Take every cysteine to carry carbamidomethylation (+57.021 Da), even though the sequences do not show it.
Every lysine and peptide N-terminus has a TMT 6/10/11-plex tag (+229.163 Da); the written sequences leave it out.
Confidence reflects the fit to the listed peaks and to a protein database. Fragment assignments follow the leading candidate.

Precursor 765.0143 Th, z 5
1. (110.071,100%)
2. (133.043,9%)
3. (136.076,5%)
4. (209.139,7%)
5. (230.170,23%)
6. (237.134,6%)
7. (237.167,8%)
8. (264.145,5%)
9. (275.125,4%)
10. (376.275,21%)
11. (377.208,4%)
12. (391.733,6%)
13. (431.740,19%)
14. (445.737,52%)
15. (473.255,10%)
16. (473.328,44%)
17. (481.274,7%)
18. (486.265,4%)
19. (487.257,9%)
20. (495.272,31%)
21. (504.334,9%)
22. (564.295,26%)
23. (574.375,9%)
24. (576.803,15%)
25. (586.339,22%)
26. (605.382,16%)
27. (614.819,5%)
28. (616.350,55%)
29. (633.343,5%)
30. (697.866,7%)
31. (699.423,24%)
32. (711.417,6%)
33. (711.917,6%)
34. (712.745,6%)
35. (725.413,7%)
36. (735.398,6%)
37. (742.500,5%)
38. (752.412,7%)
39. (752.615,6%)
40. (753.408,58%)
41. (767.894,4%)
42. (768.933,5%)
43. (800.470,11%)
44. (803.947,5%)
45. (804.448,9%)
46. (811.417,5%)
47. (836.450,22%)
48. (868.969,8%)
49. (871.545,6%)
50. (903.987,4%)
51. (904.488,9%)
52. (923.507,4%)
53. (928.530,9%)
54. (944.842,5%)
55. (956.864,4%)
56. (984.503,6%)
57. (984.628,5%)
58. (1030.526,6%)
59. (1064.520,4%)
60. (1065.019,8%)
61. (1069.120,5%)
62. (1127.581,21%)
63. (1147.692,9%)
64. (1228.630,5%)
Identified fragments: 110.07: immonium H, 133.04: immonium C(cam), 136.08: immonium Y, 209.14: int HV-28, 230.17: whole tag, 237.13: int HV, 275.13: int HH, 376.28: y(1), 377.21: b(5)^2, 445.74: b(6)^2, 473.33: a(3), 486.27: b(7)-18^2, 487.26: y(6)^2, 495.27: b(7)^2, 504.33: y(2), 564.30: y(8)^2, 576.80: b(8)^2, 605.38: y(3), 614.82: y(9)^2, 616.35: b(4), 633.34: b(9)^2, 697.87: b(10)^2, 712.75: b(15)^3, 725.41: a(5), 735.40: b(5)-18, 753.41: b(5), 767.89: b(12)-18^2, 836.45: y(5), 944.84: y(21)^3, 1030.53: y(7), 1127.58: y(8), 1228.63: y(9)
Candidates:
1. ALSDHHVYLEGTLLKPNM(+15.99)VTPGHACTQK (0.99)
PTMs: oxidation on M18 | Formula: C160[13C]12H277N42[15N]3O48S2 | Calculated mass: 3820.0373 Da | Error: -0.6 ppm | Backbone bonds with an ion: 16 of 27 | Neutral mass: 3820.035 Da | Stretches of unproven order: A1-D4, G11-K15, P16-V19, A24-C25

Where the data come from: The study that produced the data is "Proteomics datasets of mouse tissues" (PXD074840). The sample was prepared from Mus musculus. Recorded for this sample: strain: C57BL/6N; sex: male and female mixed in TMT set. The sample was digested using trypsin. Instrument: Orbitrap Exploris 240 (fragmentation by HCD).